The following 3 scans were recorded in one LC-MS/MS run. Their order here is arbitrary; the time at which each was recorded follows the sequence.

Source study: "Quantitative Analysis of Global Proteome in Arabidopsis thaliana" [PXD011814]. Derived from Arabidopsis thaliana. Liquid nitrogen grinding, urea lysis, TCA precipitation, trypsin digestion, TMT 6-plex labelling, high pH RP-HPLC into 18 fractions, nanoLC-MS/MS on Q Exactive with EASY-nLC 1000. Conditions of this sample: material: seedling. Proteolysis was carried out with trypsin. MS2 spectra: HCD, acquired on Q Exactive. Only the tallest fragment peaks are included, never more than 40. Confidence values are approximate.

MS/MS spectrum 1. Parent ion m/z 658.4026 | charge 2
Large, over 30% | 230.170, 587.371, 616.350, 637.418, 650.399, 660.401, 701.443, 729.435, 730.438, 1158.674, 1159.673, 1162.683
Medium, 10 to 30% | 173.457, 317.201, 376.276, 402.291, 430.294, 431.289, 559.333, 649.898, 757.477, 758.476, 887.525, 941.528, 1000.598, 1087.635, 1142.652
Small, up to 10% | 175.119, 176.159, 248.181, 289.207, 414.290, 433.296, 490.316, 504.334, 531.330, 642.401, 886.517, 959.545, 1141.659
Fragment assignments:
230.170 cleaved tag
289.207 a1+
317.201 b1+
376.276 y1+
402.291 a2+
490.316 y2+
531.330 a3+
559.333 b3+
587.371 y3+
616.350 b4+
649.898 precursor-NH3++
650.399 precursor-NH3++ isotope
701.443 a5+
729.435 b5+
757.477 y5+
886.517 y6+
Sequence: [+229.1629]-SLEGLPNK[+229.1629] (confident)
Recorded at 21.9 min

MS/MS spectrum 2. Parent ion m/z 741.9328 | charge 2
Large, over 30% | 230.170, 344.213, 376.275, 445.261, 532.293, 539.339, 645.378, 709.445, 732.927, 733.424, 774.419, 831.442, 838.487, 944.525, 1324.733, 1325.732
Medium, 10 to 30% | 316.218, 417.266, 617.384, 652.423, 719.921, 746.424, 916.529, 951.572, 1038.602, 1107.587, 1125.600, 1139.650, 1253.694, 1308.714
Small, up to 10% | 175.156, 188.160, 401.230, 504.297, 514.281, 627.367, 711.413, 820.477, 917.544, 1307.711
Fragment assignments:
230.170 cleaved tag
316.218 a1+
344.213 b1+
376.275 y1+
417.266 a2+
445.261 b2+
504.297 a3+
514.281 b3-H2O+
532.293 b3+
539.339 y2+
617.384 a4+
627.367 b4-H2O+
645.378 b4+
652.423 y3+
709.445 y4+
732.927 precursor-H2O++
733.424 precursor-NH3++
746.424 a5+
774.419 b5+
820.477 y5-H2O+
831.442 b6+
838.487 y5+
916.529 a7+
944.525 b7+
951.572 y6+
1038.602 y7+
1107.587 b8+
1139.650 y8+
Sequence: [+229.1629]-NTSLEGLYK[+229.1629] (confident)
Recorded at 24.2 min

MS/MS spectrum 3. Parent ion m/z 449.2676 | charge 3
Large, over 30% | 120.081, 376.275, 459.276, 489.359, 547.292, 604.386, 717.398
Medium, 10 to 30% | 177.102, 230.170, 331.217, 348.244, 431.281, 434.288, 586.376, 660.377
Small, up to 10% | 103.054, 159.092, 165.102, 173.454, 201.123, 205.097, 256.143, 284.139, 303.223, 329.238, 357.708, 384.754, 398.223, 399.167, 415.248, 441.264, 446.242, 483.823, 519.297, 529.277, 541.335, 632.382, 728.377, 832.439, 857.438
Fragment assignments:
159.092 imm W
230.170 cleaved tag
256.143 int. PW-CO
284.139 int. PW
303.223 a1+
331.217 b1+
376.275 y1+
399.167 int. PWD
431.281 a2+
441.264 b2-H2O+
459.276 b2+
489.359 y2+
586.376 y3-H2O+
604.386 y3+
857.438 b5+
Sequence: [+229.1629]-TQPWDIK[+229.1629] (confident)
Recorded at 25.3 min